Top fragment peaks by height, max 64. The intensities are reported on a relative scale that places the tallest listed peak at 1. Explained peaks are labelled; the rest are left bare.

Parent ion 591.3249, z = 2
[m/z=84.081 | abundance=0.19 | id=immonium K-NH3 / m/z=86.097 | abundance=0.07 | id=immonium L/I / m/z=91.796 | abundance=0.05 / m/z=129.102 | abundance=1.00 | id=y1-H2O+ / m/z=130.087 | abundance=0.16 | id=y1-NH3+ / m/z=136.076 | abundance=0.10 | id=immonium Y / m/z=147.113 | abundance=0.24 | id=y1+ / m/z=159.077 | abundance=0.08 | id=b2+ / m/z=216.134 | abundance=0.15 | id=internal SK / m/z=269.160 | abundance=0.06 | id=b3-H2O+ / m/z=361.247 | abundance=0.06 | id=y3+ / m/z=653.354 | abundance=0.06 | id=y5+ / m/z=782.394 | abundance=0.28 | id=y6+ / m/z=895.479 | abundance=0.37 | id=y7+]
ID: ASKLEYETIK - secure
Modified residues: none
Chemical formula: C53H88N12O18
Monoisotopic mass: 1180.6340 Da
Precursor mass error: +1.1 ppm
Intensity explained: 98%
Bond coverage: 6 of 9
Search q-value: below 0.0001
Observed mass: 1180.635 Da
Residues the ladder does not order: A1-S2, Y6-E7, T8-I9

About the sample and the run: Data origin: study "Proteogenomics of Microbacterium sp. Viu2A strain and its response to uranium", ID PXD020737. The analysed material came from Microbacterium sp. The sample: strain: Viu2A. For digestion, trypsin was used. Instrument | Q Exactive HF.